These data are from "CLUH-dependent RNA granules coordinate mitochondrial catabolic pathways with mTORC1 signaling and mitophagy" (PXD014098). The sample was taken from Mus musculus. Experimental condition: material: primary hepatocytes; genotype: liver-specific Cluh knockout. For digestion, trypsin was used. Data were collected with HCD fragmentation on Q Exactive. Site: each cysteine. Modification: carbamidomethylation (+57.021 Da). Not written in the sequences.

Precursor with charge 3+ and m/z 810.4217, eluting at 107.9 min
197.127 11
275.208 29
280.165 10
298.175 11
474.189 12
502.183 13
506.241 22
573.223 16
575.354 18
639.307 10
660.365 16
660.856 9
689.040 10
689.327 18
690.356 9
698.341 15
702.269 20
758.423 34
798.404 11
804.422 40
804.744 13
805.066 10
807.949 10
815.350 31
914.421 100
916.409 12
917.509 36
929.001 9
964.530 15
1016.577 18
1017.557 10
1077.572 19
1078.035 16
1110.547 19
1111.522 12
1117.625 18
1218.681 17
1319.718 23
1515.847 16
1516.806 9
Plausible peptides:
1) GCFHAEIVPVTTTVLNDKGDKK, 0.99
Formula: C106H173N29O34S; Cleavages seen: 14 of 21; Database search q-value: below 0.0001; Organism: Mus musculus; Order not fixed by the main ion series: G1-H4, N16-D17, K18-D20
Fragment ions: b8 = 914.42, y7 = 804.42, y8 = 917.51, y14 2+ = 758.42, b7 = 815.35, y2 = 275.21, y12 = 1319.72, b9 2+ = 506.24, b6 = 702.27, b10 = 1110.55, y5 = 575.35, y9 = 1016.58, y10 = 1117.63, y11 = 1218.68, b20 2+ = 1078.04, y14 = 1515.85, b5 = 573.22, y12 2+ = 660.37, y18 2+ = 964.53, b13-H2O 2+ = 698.34, p-NH3 3+ = 804.74, b4 = 502.18, a4 = 474.19, int(PVT) = 298.18, int(VP) = 197.13, int(PVT-H2O) = 280.17, y15 2+ = 807.95